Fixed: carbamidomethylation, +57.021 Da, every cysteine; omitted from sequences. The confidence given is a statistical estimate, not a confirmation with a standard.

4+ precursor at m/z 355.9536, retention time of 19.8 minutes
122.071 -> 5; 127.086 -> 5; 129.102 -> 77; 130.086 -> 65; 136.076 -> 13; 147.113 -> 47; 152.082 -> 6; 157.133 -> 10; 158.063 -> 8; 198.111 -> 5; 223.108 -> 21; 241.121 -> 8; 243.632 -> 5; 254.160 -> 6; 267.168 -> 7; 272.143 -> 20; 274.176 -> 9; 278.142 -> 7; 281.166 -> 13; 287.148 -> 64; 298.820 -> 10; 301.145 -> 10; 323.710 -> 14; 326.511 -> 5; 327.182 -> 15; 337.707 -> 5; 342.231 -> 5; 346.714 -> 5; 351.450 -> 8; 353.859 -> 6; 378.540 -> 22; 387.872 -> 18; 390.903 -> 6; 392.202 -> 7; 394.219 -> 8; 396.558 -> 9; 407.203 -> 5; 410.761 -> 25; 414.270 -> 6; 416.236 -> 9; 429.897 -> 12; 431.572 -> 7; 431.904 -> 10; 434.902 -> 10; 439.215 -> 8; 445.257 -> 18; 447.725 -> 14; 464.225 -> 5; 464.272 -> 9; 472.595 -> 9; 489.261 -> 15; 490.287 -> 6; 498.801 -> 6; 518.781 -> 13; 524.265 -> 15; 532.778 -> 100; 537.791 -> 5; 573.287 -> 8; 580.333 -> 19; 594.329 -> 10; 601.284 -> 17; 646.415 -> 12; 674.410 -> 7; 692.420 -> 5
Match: SYRGHHRIGPLK
Match confidence: firm, 99%
PTMs: none; Formula: C63H101N23O15; Theoretical neutral mass: 1419.7847 Da; Share of listed intensity explained: 55%; Bond coverage: 11 of 11; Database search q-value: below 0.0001; Precursor neutral mass: 1419.785 Da
Interpreted peaks:
532.778  b9++
129.102  y1-H2O
130.086  y1-NH3
147.113  y1
410.761  y7++
223.108  a2
387.872  b10+++
445.257  y11+++
601.284  b5
524.265  b9-NH3++
447.725  b7++
136.076  imm. Y
298.820  b7+++
301.145  b5++
274.176  y7+++
464.272  int HRIG
439.215  b7-NH3++
573.287  a5
351.450  precursor-H2O++++
390.903  y10+++
414.270  y4
342.231  y6++
407.203  b3
464.225  b4

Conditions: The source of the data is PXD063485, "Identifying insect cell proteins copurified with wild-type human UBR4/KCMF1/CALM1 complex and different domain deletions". Sample organism: Trichoplusia ni. Experimental condition: strain: High Five cells; material: purified recombinant human UBR4/KCMF1/CALM1 complex with copurified insect proteins; extract: HisTrap affinity and size-exclusion purification. Proteolysis: trypsin. These are HCD spectra acquired on Orbitrap Exploris 480.